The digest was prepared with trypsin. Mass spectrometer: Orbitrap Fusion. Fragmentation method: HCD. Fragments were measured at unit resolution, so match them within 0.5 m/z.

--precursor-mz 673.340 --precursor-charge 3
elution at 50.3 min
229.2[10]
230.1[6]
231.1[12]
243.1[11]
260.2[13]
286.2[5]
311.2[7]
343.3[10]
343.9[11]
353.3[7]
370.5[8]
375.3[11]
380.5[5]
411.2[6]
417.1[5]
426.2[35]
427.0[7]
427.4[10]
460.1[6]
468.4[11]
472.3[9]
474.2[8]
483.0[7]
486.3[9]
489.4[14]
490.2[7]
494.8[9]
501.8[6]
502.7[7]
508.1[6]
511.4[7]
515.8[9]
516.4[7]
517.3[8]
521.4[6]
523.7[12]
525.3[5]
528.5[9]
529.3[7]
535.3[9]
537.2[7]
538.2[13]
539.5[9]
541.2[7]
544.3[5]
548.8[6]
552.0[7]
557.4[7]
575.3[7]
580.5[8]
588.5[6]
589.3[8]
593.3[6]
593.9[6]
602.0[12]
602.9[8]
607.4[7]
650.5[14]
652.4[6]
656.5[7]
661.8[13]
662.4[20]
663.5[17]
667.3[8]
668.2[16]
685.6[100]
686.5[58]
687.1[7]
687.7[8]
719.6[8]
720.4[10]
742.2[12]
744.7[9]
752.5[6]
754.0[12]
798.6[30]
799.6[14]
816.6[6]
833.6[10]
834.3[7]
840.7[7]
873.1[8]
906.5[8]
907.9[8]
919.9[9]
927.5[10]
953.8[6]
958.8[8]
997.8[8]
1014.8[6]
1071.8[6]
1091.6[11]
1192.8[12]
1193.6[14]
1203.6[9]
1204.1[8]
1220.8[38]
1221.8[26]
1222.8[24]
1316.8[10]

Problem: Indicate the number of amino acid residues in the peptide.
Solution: 19 residues.

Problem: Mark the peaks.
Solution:
y2 260.2
b3 311.2
y6 2+ 343.3
y3 375.3
y4-NH3 472.3
b9 2+ 474.2
y4 489.4
b10 2+ 502.7
y9 2+ 508.1
y5 588.5
b12-H2O 2+ 602.0
y12 2+ 650.5
b6 662.4
y6 685.6
y6 isotope 686.5
b7 719.6
y14 2+ 752.5
y7 798.6
y7 isotope 799.6
b8 833.6
y8 or b18-H2O 2+ 927.5
y10 1071.8
b11 1091.6
b12 1220.8
b12 isotope 1221.8
b13-NH3 1316.8

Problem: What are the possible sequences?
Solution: RPGGFFGNNGSEIPVNDLK - 99%